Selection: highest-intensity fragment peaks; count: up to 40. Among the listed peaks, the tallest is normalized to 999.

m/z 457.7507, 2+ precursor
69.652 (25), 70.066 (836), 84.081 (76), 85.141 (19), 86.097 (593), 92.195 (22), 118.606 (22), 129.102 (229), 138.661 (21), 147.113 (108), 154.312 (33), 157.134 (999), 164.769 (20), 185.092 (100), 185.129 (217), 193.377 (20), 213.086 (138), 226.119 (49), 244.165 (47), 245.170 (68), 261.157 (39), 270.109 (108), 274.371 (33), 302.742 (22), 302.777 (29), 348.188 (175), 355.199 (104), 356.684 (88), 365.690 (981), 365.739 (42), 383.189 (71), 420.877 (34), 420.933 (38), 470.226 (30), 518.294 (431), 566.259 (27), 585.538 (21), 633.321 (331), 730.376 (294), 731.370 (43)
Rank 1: ALPDGLSNK
Reliability: high, 99%
Also possible: n/a
Calculated mass: 913.4869 Da
Mass error: -0.1 ppm
Explained intensity: 88%
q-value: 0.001
Taxon: Drosophila melanogaster
Neutral mass: 913.487 Da
Stretches of unproven order: A1-L2, G5-L6
Peak annotations: 147.113: y1, 261.157: y2, 348.188: y3, 518.294: y5, 633.321: y6, 730.376: y7, 365.690: y7(2+), 185.129: b2, 129.102: y1-H2O, 356.684: y7-H2O(2+), 157.134: a2, 185.092: PD-CO internal, 213.086: PD internal, 270.109: PDG internal, 470.226: PDGLS internal, 70.066: imm. P, 84.081: imm. K-NH3, 86.097: imm. L/I

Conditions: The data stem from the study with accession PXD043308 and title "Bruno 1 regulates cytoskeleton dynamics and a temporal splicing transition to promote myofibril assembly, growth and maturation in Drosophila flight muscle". Species of origin: Drosophila melanogaster. Conditions of this sample: material: flight muscle. Digestion enzyme: trypsin. The mass spectrometer used was Q Exactive HF, with HCD as the fragmentation method.